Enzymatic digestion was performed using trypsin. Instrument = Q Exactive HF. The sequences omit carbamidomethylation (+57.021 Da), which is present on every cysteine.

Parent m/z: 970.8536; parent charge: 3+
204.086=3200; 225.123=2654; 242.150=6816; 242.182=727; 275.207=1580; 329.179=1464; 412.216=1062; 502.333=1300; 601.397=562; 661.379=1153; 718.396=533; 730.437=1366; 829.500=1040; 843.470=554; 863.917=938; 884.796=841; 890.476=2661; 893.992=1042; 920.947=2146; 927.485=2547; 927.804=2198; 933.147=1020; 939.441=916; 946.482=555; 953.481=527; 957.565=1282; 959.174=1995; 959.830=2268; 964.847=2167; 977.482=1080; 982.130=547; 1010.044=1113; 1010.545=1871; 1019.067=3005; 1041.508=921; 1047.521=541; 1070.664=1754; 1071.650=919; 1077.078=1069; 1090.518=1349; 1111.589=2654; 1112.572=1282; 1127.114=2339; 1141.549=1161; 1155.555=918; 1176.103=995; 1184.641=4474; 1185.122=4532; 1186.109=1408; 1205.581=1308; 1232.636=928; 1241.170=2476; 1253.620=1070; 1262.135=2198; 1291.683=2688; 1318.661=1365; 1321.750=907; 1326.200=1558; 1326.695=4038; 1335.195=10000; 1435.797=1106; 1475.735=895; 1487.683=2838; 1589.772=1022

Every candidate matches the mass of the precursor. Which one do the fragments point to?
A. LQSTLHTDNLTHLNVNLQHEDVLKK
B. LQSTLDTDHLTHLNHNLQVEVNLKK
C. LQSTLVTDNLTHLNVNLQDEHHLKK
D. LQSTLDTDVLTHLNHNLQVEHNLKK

Answer: B

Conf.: 99%
Assigned peaks: 275.207 -> y2; 502.333 -> y4; 601.397 -> y5; 730.437 -> y6; 829.500 -> y7; 957.565 -> y8; 1070.664 -> y9; 1321.750 -> y11; 661.379 -> y11(2+); 1435.797 -> y12; 718.396 -> y12(2+); 843.470 -> y14(2+); 893.992 -> y15(2+); 1019.067 -> y17(2+); 1127.114 -> y19(2+); 1184.641 -> y20(2+); 1241.170 -> y21(2+); 1291.683 -> y22(2+); 1335.195 -> y23(2+); 933.147 -> y24(3+); 242.150 -> b2; 329.179 -> b3; 1475.735 -> b13; 1589.772 -> b14; 863.917 -> b15(2+); 920.947 -> b16(2+); 977.482 -> b17(2+); 1041.508 -> b18(2+); 1155.555 -> b20(2+); 1262.135 -> b22(2+); 1318.661 -> b23(2+); 1010.044 -> y17-H2O(2+); 1010.545 -> y17-NH3(2+); 1176.103 -> y20-NH3(2+); 1232.636 -> y21-NH3(2+); 1326.200 -> y23-H2O(2+); 1326.695 -> y23-NH3(2+); 225.123 -> b2-NH3; 412.216 -> b4-H2O; 1253.620 -> b22-NH3(2+); 964.847 -> parent-H2O(3+)